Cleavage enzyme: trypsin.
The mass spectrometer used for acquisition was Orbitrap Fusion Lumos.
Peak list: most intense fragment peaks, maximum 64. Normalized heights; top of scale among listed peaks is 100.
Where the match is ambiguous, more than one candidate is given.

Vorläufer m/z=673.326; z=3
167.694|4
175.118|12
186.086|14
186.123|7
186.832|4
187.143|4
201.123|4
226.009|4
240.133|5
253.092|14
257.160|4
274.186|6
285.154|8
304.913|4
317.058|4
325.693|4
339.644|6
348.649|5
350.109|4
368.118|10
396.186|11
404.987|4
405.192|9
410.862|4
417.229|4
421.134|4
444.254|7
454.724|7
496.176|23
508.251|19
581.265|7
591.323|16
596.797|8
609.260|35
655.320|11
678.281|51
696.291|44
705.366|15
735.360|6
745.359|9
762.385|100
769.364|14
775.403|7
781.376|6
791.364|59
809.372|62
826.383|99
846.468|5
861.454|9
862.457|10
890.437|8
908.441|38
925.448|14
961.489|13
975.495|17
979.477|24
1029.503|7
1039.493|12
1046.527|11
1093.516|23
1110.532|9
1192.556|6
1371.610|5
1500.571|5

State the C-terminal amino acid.
The residue is arginine (R).

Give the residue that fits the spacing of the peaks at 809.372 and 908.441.
Gap of 99.069 observed, consistent with residue mass 99.068 for valine (V).

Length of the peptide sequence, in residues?
It contains 18 residues.

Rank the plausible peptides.
DHDQISIVANVGNFSM[+15.9949]VR, 99%

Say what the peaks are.
y1 175.118; y2 274.186; y4 508.251; y5 655.320; y6 769.364; y7 826.383; y8 925.448; y9 1039.493; y10 1110.532; y13²⁺ 705.366; b2 253.092; b3 368.118; b4 496.176; b5 609.260; b6 696.291; b6²⁺ 348.649; b7 809.372; b7²⁺ 405.192; b8 908.441; b8²⁺ 454.724; b9 979.477; b10 1093.516; b11²⁺ 596.797; y2-NH3 257.160; y4-CH4SO 444.254; y5-CH4SO 591.323; y7-CH4SO 762.385; y8-CH4SO 861.454; y9-CH4SO 975.495; y10-CH4SO 1046.527; b3-H2O 350.109; b6-H2O 678.281; b6-H2O²⁺ 339.644; b7-H2O 791.364; b7-H2O²⁺ 396.186; b8-H2O 890.437; a5 581.265; a7 781.376; int AN 186.086; int IS 201.123; int VAN 285.154; y8-CH4SO iso1 862.457

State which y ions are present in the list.
y1, y2, y4, y5, y6, y7, y8, y9, y10 and y13.

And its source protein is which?
Two component transcriptional regulator, LuxR family (Fjoh_1791, A5FJ00), residues 23 to 40.

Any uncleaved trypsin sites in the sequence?
The peptide contains none.